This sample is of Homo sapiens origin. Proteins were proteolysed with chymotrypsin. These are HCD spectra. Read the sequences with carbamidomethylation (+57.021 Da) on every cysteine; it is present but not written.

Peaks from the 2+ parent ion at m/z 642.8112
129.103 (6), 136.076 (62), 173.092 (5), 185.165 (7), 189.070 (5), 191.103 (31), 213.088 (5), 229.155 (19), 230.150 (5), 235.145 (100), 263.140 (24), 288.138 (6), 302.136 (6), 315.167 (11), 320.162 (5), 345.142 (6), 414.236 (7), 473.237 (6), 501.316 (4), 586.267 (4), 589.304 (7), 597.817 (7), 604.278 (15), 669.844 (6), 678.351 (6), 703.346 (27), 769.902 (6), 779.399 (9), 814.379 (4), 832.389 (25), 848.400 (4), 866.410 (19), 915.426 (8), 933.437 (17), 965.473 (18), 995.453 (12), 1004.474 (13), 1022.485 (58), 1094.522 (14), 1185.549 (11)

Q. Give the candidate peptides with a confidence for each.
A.
- VYGGETKMVETA, 99%

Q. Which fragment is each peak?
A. 235.145: a2, 136.076: imm Y, 1022.485: y10, 191.103: y2, 263.140: b2, 866.410: b8, 965.473: b9, 1094.522: b10, 1004.474: y10-18, 1185.549: y11, 779.399: y7, 678.351: y6, 302.136: y3-18, 345.142: int(GGET), 320.162: b3, 230.150: int(TK), 173.092: y2-18, 848.400: b8-18